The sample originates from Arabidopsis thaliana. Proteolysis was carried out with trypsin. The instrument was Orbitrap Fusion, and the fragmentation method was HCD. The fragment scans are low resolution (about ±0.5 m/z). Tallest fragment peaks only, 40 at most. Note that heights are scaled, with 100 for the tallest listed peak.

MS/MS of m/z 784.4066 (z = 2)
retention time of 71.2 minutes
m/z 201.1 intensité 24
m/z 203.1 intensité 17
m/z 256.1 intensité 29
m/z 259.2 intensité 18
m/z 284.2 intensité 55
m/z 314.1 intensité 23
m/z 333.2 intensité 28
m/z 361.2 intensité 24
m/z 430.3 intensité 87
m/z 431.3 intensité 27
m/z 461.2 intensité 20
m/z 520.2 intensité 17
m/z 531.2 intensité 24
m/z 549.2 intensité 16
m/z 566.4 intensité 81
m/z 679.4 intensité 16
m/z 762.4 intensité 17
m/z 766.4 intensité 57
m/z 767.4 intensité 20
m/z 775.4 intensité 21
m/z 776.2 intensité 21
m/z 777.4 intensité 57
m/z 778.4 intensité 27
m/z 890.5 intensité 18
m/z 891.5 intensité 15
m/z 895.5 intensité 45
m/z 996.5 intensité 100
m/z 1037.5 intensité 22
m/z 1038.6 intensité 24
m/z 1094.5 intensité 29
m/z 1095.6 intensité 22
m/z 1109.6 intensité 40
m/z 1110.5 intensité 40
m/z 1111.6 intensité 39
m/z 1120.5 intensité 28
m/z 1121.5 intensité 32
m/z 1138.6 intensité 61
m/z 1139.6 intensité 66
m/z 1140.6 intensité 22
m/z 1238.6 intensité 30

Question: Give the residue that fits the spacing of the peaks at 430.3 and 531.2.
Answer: gap=100.9; residue=threonine (T); residue mass=101.0

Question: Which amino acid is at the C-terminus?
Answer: K, lysine.

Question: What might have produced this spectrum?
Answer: GFRPGFDIFTPWK
Assignment confidence: near certain, 99%

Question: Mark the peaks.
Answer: 333.2 -> y2 or a3, 361.2 -> b3, 430.3 -> y3, 431.3 -> y3 13C, 531.2 -> y4, 775.4 -> parent-H2O++, 777.4 -> b7, 778.4 -> b7 13C, 890.5 -> b8, 1037.5 -> b9, 1110.5 -> y9, 1120.5 -> b10-H2O, 1121.5 -> b10-NH3, 1138.6 -> b10

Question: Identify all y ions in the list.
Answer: y3, y4 and y9.

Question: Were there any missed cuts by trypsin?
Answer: None present.